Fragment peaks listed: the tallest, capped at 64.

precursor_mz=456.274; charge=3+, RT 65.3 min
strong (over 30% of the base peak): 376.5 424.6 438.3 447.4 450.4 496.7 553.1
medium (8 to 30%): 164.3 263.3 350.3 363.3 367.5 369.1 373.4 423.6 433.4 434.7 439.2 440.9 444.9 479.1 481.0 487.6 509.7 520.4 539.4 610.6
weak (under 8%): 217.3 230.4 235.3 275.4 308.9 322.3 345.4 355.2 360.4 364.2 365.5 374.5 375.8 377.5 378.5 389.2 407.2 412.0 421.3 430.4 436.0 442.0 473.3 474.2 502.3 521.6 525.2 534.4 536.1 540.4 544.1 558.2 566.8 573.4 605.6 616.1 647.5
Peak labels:
- 376.5: y1 +K(+229.16)
- 367.5: y2++ +K(+229.16)
- 424.6: y3++ +N
- 481.0: y4++ +L
- 509.7: y5++ +G
- 553.1: y6++ +S
- 610.6: y7++ +D
- 263.3: b2 +FD
- 350.3: b3 +S
- 407.2: b4 +G
- 520.4: b5 +L
- 496.7: b7++ +NK(+229.16)
- 487.6: b7-H2O++
- 235.3: a2
- 322.3: a3
- 450.4: prec-H2O+++
- 377.5: y1 isotope
Best candidate: FDSGLNK(+229.16)K(+229.16)
Reliability: 99%
Modifications: a TMT 6/10/11-plex tag on K7 and a TMT 6/10/11-plex tag on K8
Formula: C56[13C]8H105N13[15N]2O17
Monoisotopic mass: 1365.8022 Da
Bond coverage: 7 of 7
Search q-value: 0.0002
Stretches of unproven order: none

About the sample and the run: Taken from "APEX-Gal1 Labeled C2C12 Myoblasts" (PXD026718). Species of origin: Mus musculus. Sample conditions: strain: C2C12; material: myoblast cells; treatment: APEX-galectin-1 proximity labeling; extract: streptavidin enrichment of biotinylated proteins. Protease used: trypsin. Fragmentation was carried out by CID, with Orbitrap Fusion as the instrument. Fragment masses are of low resolution, good to about 0.5 m/z.